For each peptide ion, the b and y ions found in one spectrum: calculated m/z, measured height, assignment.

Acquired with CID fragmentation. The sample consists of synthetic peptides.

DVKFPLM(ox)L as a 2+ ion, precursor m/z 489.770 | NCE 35
215.103 300 b2+
279.137 210 y2+
343.198 100 b3+
350.705 20 b6++
392.221 80 y3+
424.223 859 b7++
432.257 20 y7++
587.319 10 b5+
636.343 390 y5+
700.403 320 b6+
764.438 999 y6+
847.438 220 b7+

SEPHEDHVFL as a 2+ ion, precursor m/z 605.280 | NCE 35
217.082 20 b2+
279.170 170 y2+
416.665 40 b7++
448.717 10 y7++
451.194 20 b4+
466.199 210 b8++
497.243 999 y8++
515.298 20 y4+
539.733 559 b9++
561.764 20 y9++
580.236 20 b5+
630.325 20 y5+
695.263 20 b6+
759.367 30 y6+
832.322 60 b7+
896.426 20 y7+
931.390 230 b8+
993.479 100 y8+

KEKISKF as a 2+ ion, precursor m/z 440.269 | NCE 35
166.086 90 y1+
258.145 30 b2+
294.181 40 y2+
357.729 999 b6++
381.213 80 y3+
386.240 30 b3+
494.297 50 y4+
499.324 40 b4+
586.356 150 b5+
622.392 140 y5+
714.451 100 b6+
751.435 290 y6+

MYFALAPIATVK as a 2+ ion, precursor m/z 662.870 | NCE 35
246.181 10 y2+
295.111 150 b2+
347.229 30 y3+
350.224 10 y7++
418.266 30 y4+
442.180 250 b3+
513.217 200 b4+
515.818 120 y10++
531.350 20 y5+
597.350 60 y11++
626.301 490 b5+
628.403 749 y6+
697.338 400 b6+
699.440 999 y7+
794.391 30 b7+
812.524 490 y8+
883.561 340 y9+
907.475 60 b8+
978.512 50 b9+
1030.630 490 y10+
1079.559 20 b10+
1178.628 20 b11+
1193.693 20 y11+

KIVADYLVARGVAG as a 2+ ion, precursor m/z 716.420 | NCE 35
341.255 20 b3+
412.292 50 b4+
459.267 80 y5+
510.777 20 y10++
527.319 240 b5+
530.305 180 y6+
565.340 80 b10++
593.851 160 b11++
629.373 460 y7+
643.385 999 b12++
652.372 20 y13++
678.904 380 b13++
690.382 70 b6+
742.457 120 y8+
803.466 100 b7+
902.535 110 b8+
905.520 390 y9+
973.572 90 b9+
1020.547 190 y10+
1129.673 80 b10+
1186.694 20 b11+
1285.763 20 b12+

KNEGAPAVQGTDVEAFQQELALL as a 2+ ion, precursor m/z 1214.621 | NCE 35
372.188 30 b3+
429.209 20 b4+
500.246 370 b5+
558.350 20 y5+
597.299 10 b6+
634.318 10 b13++
668.336 150 b7+
686.408 60 y6+
698.839 20 b14++
734.357 20 b15++
767.405 460 b8+
807.892 20 b16++
814.467 90 y7+
871.921 30 b17++
895.463 340 b9+
935.950 40 b18++
952.485 90 b10+
961.535 40 y8+
1032.572 70 y9+
1053.532 160 b11+
1057.013 370 b20++
1092.532 739 b21++
1149.074 999 b22++
1161.615 70 y10+
1168.559 210 b12+
1260.683 30 y11+
1267.628 350 b13+
1375.710 10 y12+
1396.670 360 b14+
1467.707 250 b15+
1476.758 10 y13+
1533.780 110 y14+
1614.776 320 b16+
1661.838 150 y15+
1742.834 160 b17+
1760.906 50 y16+
1831.944 10 y17+
1870.893 70 b18+
1928.996 270 y18+
1999.936 50 b19+

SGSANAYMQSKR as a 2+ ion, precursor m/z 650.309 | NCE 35
232.093 30 b3+
303.214 60 y2+
390.246 200 y3+
406.708 20 y6++
417.173 50 b5+
442.226 50 y7++
488.210 100 b6+
518.305 310 y4+
534.766 300 y9++
578.282 410 y10++
606.793 130 y11++
782.314 30 b8+
812.408 999 y6+
883.445 519 y7+
910.372 40 b9+
997.404 400 b10+
1068.526 60 y9+
1125.499 40 b11+

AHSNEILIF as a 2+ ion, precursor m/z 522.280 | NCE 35
166.086 100 y1+
279.170 140 y2+
383.198 90 b7++
392.254 20 y3+
439.740 999 b8++
505.338 20 y4+
539.221 10 b5+
652.305 40 b6+
765.389 280 b7+
878.473 280 b8+

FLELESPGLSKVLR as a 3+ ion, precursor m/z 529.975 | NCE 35
261.160 130 b2+
390.202 60 b3+
435.282 30 y8++
478.798 110 y9++
503.286 40 b4+
543.319 160 y10++
599.861 190 y11++
632.329 20 b5+
664.383 999 y12++
720.925 50 y13++

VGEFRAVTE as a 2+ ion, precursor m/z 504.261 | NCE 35
148.060 90 y1+
157.097 30 b2+
249.108 629 y2+
286.140 50 b3+
348.177 20 y3+
380.211 30 b7++
419.214 40 y4+
426.217 50 y7++
430.735 310 b8++
433.208 30 b4+
454.727 40 y8++
575.315 80 y5+
589.309 70 b5+
660.346 80 b6+
722.383 150 y6+
759.415 999 b7+
851.426 80 y7+
860.462 340 b8+
908.447 110 y8+

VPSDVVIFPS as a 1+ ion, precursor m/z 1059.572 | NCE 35
399.187 60 b4+
498.256 120 b5+
597.324 110 b6+
661.392 20 y6+
710.408 280 b7+
857.477 999 b8+
954.529 50 b9+

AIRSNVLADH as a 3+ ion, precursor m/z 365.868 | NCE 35
156.077 140 y1+
171.118 20 b3++
185.128 70 b2+
228.116 300 y4++
271.104 40 y2+
271.656 50 b5++
277.650 50 y5++
321.190 769 b6++
334.672 20 y6++
341.230 110 b3+
342.141 829 y3+
378.188 200 y7++
413.251 30 b8++
428.262 40 b4+
455.225 999 y4+
456.238 649 y8++
470.764 30 b9++
512.780 130 y9++
542.305 120 b5+
554.293 20 y5+
641.373 350 b6+

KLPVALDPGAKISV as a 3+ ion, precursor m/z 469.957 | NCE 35
205.118 10 y2+
242.186 30 b2+
311.718 50 b6++
336.208 999 y7++
369.231 150 b7++
393.721 170 y8++
417.758 40 b8++
438.307 40 b4+
446.297 30 y4+
450.263 50 y9++
509.345 70 b5+
517.334 20 y5+
574.356 50 y6+
583.843 20 y12++
602.377 30 b12++
622.429 60 b6+
645.893 130 b13++
671.409 190 y7+
737.456 310 b7+
786.436 20 y8+